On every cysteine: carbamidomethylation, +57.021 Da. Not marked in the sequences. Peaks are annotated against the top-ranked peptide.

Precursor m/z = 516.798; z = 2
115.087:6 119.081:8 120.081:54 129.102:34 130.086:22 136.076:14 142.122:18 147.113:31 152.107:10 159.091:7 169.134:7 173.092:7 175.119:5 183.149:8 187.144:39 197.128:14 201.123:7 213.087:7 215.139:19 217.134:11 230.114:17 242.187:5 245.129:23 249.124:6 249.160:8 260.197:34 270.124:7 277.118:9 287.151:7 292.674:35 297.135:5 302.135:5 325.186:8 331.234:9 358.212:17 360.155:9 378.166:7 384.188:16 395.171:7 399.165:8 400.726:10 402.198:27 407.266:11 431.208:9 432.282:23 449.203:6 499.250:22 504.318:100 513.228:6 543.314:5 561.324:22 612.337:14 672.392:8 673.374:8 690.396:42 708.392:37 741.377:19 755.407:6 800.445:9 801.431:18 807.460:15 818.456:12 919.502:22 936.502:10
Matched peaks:
  120.081 F immonium
  129.102 y1-H2O
  130.086 y1-NH3
  147.113 y1
  159.091 W immonium
  187.144 a2
  197.128 b2-H2O
  215.139 b2
  217.134 internal-PF-CO
  230.114 internal-TQ
  242.187 y2-H2O
  245.129 internal-PF
  260.197 y2
  325.186 b3-H2O
  358.212 internal-PFL
  407.266 y3
  431.208 internal-WPF
  504.318 y4
  673.374 y5-NH3
  690.396 y5
  801.431 y6-NH3
  818.456 y6
  919.502 y7
First choice: LTQWPFLK
ID confidence: 99%
Mods: none | Molecular formula: C52H77N11O11 | Calculated mass: 1031.5804 Da | Share of listed intensity explained: 54% | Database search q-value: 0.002 | Observed mass: 1031.581 Da | Residues whose order the peaks leave open: none
Probable second peptide in the scan: TGKDPIEVFETALK [z=3] - y3 331.234, b4 402.198, y4 432.282, b5 499.250, y5 561.324, b6 612.337, y6 708.392, b7 741.377, y7 807.460, y8 936.502

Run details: enzyme=trypsin. Run on Orbitrap Exploris 480, fragmented with HCD.